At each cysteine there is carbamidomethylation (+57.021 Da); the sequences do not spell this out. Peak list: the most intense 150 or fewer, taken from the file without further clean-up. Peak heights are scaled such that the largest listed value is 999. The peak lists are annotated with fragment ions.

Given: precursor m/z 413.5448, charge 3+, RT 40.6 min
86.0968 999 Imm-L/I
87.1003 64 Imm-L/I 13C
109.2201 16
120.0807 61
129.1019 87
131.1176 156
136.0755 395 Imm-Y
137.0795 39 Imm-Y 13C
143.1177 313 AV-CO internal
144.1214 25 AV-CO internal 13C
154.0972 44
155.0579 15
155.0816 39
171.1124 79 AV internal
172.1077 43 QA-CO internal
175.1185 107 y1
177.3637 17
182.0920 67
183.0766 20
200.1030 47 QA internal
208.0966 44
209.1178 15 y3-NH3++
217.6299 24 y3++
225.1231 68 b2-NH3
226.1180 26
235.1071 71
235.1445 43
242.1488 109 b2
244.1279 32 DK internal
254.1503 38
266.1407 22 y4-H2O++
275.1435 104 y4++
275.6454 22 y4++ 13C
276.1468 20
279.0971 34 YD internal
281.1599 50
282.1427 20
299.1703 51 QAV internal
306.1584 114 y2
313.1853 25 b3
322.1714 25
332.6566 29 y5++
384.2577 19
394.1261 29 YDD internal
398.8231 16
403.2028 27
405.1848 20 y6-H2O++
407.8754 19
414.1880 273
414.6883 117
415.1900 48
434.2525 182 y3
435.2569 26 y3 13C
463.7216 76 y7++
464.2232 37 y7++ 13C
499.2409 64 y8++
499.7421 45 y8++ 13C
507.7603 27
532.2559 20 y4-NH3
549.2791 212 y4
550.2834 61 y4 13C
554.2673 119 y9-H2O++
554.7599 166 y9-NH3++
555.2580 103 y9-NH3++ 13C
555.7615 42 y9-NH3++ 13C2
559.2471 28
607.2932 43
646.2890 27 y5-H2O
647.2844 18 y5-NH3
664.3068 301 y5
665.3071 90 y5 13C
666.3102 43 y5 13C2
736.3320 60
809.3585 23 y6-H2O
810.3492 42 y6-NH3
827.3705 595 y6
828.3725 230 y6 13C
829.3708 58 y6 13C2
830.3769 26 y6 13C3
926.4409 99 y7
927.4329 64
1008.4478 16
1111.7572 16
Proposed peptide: IQAVYDDKMR
Posterior probability: 99%
Modified residues: none
Elemental formula: C53H87N15O17S
Theoretical neutral mass: 1237.6125 Da
Share of listed intensity explained: 77%
Bond coverage: 8 of 9
Source protein: Metalloprotease (BATR1942_06230, A0ABM5LWT2)
Location: 146-155
Neutral mass: 1237.613 Da
Residues the ladder does not order: I1-Q2

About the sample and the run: The biological material was derived from Bacillus atrophaeus ATCC 9372. Sample details: strain: ATCC 9372; material: spores; extract: SDS-PAGE single band, trypsin digest. Enzyme: trypsin. What were the spectra measured on? Q Exactive HF.